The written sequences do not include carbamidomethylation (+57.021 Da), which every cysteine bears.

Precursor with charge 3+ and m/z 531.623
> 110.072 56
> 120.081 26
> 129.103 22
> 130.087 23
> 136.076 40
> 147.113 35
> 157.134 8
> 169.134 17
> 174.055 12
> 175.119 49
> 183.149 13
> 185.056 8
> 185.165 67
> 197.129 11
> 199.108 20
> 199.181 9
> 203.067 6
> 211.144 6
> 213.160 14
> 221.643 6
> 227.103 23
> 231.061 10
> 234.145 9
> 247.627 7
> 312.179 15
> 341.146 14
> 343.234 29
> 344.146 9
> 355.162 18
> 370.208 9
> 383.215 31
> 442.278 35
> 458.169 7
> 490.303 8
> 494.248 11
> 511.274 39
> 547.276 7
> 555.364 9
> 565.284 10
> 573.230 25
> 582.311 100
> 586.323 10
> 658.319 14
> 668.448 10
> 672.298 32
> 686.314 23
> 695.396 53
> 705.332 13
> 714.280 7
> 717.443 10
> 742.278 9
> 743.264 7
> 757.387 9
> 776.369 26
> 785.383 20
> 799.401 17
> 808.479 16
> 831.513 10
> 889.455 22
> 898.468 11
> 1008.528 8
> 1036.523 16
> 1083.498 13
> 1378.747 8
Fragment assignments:
ion	m/z
H immonium	110.072
a2	169.134
y1	175.119
b2	197.129
y4-NH3^2	247.627
y2	312.179
int(PEQ)	355.162
y3	383.215
y4-NH3	494.248
y4	511.274
y5-NH3	565.284
int(PEQW[+31.9898])	573.230
y5	582.311
b5	672.298
int(PEQW[+31.9898]L)	686.314
y6	695.396
a6	757.387
b6	785.383
int(PEQW[+31.9898]LL)	799.401
y7	808.479
b7	898.468
Possible identities:
1. VPEQW[+31.9898]LLLAQAHR | 0.85
2. anything else | 0.15
Molecular formula: C72H113N21O20 | Explained intensity: 46% | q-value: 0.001 | From protein: Nuclear pore complex protein Nup98-Nup96 (LOC118280944, A0A9R0F2A6) | Taxon: Spodoptera frugiperda

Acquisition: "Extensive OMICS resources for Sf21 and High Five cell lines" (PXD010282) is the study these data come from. Species listed for the study: Spodoptera frugiperda and Trichoplusia ni. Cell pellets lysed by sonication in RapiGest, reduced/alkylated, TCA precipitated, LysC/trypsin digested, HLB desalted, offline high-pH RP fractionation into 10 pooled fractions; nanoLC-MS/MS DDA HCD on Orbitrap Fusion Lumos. Recorded for this sample: strain: Sf21; material: cells; extract: tryptic peptides, high pH reversed-phase prefractionated; method: MaxQuant Andromeda peak list, HCD FTMS. Proteins were digested with trypsin. The software merged each recognised isotope cluster into one peak at charge 1.